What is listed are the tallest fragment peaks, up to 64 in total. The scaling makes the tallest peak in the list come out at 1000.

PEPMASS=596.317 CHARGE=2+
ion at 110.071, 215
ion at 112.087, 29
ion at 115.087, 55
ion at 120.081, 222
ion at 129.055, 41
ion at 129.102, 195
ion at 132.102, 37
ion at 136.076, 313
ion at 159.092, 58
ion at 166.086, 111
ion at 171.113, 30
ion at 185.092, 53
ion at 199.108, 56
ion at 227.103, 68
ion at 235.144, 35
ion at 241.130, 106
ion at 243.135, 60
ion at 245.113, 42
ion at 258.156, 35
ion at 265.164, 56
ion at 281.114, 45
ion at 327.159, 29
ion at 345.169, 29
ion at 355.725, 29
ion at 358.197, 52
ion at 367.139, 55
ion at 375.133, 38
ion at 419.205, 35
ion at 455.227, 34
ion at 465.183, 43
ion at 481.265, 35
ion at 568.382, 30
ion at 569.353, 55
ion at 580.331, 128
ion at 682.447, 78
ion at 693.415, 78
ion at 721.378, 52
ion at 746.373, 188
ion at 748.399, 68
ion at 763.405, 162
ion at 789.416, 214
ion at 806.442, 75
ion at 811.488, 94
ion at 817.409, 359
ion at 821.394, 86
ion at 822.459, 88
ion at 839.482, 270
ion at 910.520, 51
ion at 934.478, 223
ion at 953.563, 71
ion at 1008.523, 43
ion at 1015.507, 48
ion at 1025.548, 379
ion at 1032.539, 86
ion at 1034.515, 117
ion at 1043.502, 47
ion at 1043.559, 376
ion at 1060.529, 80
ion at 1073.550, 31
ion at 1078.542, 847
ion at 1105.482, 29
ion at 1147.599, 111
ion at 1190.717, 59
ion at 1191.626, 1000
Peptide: TRWYRAPEI 0.75; TRWYRAPEL 0.25
Interpreted peaks for the first candidate:
y1	132.102
y3	358.197
y6	748.399
y7	934.478
b2	258.156
b5	763.405
b8	1060.529
y2-H2O	243.135
y8-NH3	1073.550
b2-NH3	241.130
b5-NH3	746.373
b6-NH3	817.409
b8-NH3	1043.502
a8	1032.539
precursor	1191.626
R-NH3 immonium	112.087
Y immonium	136.076
W immonium	159.092

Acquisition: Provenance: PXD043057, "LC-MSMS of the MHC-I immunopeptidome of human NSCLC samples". The sample is from Homo sapiens. Sample conditions: material: lung tumor tissue; clinical group: non-small cell lung carcinoma; extract: MHC class I immunoprecipitation (W6/32), eluted peptides. A protease was not used on the sample before the peptides were measured. MS instrument: orbitrap.